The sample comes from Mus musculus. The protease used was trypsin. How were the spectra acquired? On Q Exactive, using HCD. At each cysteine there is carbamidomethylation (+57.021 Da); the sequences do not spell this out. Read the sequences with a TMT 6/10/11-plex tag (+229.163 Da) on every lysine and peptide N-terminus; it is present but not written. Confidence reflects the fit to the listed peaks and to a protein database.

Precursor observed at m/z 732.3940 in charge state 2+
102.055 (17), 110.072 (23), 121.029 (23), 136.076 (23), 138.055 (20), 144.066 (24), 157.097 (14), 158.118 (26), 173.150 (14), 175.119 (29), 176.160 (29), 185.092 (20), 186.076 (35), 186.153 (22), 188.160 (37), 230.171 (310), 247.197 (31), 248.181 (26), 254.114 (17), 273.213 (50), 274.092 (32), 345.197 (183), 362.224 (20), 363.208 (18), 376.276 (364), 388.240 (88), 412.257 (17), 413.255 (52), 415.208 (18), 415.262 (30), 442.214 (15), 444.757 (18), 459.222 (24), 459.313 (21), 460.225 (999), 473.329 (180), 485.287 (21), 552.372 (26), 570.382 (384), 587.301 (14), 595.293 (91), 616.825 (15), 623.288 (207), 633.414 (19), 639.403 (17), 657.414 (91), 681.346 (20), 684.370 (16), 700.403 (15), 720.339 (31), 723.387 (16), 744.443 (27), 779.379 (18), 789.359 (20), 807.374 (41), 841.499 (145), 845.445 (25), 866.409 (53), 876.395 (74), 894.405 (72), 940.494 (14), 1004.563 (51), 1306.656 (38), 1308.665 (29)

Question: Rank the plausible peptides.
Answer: DDYPSSPPK - 99%

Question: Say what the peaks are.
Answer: 136.076 immonium Y; 157.097 int. PS-CO; 185.092 int. PS; 230.171 tag ion; 345.197 b(1)+; 376.276 y(1)+; 442.214 b(2)-H2O+; 460.225 b(2)+; 473.329 y(2)+; 552.372 y(3)-H2O+; 570.382 y(3)+; 595.293 a(3)+; 623.288 b(3)+; 639.403 y(4)-H2O+; 657.414 y(4)+; 720.339 b(4)+; 723.387 precursor-H2O++; 744.443 y(5)+; 779.379 a(5)+; 789.359 b(5)-H2O+; 807.374 b(5)+; 841.499 y(6)+; 866.409 a(6)+; 876.395 b(6)-H2O+; 894.405 b(6)+; 1004.563 y(7)+

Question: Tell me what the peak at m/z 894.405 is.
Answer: Identity of m/z 894.405: b(6)+ - the first 6 residues (DDYPSS), charge 1+.

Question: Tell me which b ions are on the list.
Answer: b1, b2, b3, b4, b5 and b6.

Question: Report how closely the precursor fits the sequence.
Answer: From the calculated m/z, 732.3928, an error of +1.7 ppm follows.

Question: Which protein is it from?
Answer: SUMO-conjugating enzyme UBC9 (Ube2i, P63280), residues 66 to 74.